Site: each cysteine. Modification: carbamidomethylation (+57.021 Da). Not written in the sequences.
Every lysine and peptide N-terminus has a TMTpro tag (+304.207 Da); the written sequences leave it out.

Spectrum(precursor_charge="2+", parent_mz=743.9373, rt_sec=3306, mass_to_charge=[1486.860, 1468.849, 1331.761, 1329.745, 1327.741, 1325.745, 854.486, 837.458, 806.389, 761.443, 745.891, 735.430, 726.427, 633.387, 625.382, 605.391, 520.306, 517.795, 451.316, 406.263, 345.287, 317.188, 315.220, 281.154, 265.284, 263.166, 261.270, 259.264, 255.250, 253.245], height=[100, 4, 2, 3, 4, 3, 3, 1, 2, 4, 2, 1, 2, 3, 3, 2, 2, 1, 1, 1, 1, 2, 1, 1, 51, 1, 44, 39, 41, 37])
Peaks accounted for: y1 +K (451.316) | y3 +SS (625.382) | y4 +T (726.427) | y5 +Q (854.486) | b1 +T (406.263) | b2 +N (520.306) | b3 +I (633.387) | b4 +Q (761.443) | y5-NH3 (837.458) | a3 (605.391) | precursor-NH3++ (735.430) | precursor (1486.860)
Match: TNIQTSSK
Estimated probability: 90%
Calculated mass: 1485.8648 Da; Precursor error: -3.2 ppm; Share of listed intensity explained: 34%; Bond coverage: 6 of 7; Neutral mass: 1485.860 Da; Residues whose order the peaks leave open: none

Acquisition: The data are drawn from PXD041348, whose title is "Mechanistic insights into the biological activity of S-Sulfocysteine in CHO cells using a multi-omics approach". The sample derives from Cricetulus griseus. Cleaved with trypsin. Data were collected on timsTOF Pro.